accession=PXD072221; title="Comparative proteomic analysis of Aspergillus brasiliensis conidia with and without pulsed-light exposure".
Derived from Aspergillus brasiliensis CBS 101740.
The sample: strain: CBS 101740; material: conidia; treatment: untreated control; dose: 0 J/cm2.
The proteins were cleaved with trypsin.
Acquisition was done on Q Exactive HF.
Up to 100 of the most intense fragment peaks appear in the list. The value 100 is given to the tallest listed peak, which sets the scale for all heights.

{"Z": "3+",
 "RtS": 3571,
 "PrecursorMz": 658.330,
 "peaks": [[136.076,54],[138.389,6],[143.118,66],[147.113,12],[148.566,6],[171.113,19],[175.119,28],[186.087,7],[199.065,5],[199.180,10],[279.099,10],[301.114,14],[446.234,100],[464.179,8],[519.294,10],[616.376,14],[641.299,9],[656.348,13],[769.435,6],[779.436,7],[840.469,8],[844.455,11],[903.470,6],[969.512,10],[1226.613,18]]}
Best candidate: AVYDGQIEQEAIHSWVK
Reliability: high
Lower-ranked matches: none close
Elemental formula: C89H133N23O28 | Calculated mass: 1971.9690 Da | Intensity explained: 56% | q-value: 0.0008 | Protein match: Protein disulfide-isomerase (ASPBRDRAFT_191653, A0A1L9UUR7) | Protein positions: 211-227 | Protein's organism: Aspergillus brasiliensis | Measured neutral mass: 1971.968 Da
Marked peaks: y(1) (147.113), y(4) (519.294), y(5) (656.348), y(6) (769.435), y(7) (840.469), y(8) (969.512), y(10) (1226.613), b(2) (171.113), a(2) (143.118), int. GQ (186.087), int. YD (279.099), int. DGQ (301.114), int. YDGQ (464.179), Y immonium (136.076)